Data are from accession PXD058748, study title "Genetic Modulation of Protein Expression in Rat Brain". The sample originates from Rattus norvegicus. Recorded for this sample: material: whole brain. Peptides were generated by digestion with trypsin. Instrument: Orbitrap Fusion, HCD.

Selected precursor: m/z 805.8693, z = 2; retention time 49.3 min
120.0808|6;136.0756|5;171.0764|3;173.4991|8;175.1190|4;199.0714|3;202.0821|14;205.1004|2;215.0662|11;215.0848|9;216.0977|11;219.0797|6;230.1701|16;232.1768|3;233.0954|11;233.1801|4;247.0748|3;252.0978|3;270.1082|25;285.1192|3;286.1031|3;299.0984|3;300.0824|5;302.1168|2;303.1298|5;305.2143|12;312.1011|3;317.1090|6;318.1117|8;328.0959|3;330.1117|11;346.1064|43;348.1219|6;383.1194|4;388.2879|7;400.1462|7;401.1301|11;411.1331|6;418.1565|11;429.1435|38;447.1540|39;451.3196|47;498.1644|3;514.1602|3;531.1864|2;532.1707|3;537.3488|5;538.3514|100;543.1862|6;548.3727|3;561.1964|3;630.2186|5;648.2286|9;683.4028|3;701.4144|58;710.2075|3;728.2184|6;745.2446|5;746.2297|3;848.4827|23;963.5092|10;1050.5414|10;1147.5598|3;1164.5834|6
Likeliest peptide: (ac)-GDMTNSDFYSK(tmtpro) [99%]
Modified residues: acetylation on the N-terminus and a TMTpro tag on K11 | Formula: C63[13C]7H104N14[15N]2O25S | Calculated monoisotopic mass: 1609.7255 Da | Bond coverage: 9 of 10 | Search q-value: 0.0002 | Protein match: Plasma membrane calcium-transporting ATPase 2 (Atp2b2, P11506) | Species: Rattus norvegicus | Precursor neutral mass: 1609.724 Da | Residues the ladder does not order: G1-D2
Fragment ions:
120.0808|6 "immonium F";136.0756|5 "immonium Y";171.0764|3 "?";173.4991|8 "?";175.1190|4 "?";199.0714|3 "?";202.0821|14 "internal NS";205.1004|2 "internal MT-CO";215.0662|11 "b2";215.0848|9 "internal MT-H2O";216.0977|11 "internal TN";219.0797|6 "internal DM-CO";230.1701|16 "?";232.1768|3 "?";233.0954|11 "internal MT";233.1801|4 "?";247.0748|3 "internal DM";252.0978|3 "?";270.1082|25 "?";285.1192|3 "internal TNS-H2O";286.1031|3 "?";299.0984|3 "internal NSD-H2O";300.0824|5 "?";302.1168|2 "?";303.1298|5 "internal TNS";305.2143|12 "cleaved tag";312.1011|3 "?";317.1090|6 "internal NSD";318.1117|8 "a3";328.0959|3 "b3-H2O";330.1117|11 "internal DMT-H2O";346.1064|43 "b3";348.1219|6 "internal DMT";383.1194|4 "?";388.2879|7 "?";400.1462|7 "?";401.1301|11 "?";411.1331|6 "?";418.1565|11 "internal TNSD";429.1435|38 "b4-H2O";447.1540|39 "b4";451.3196|47 "y1";498.1644|3 "?";514.1602|3 "?";531.1864|2 "?";532.1707|3 "?";537.3488|5 "?";538.3514|100 "y2";543.1862|6 "b5-H2O";548.3727|3 "?";561.1964|3 "b5";630.2186|5 "b6-H2O";648.2286|9 "b6";683.4028|3 "y3-H2O";701.4144|58 "y3";710.2075|3 "?";728.2184|6 "?";745.2446|5 "b7-H2O";746.2297|3 "b7-NH3";848.4827|23 "y4";963.5092|10 "y5";1050.5414|10 "y6";1147.5598|3 "y7-NH3";1164.5834|6 "y7"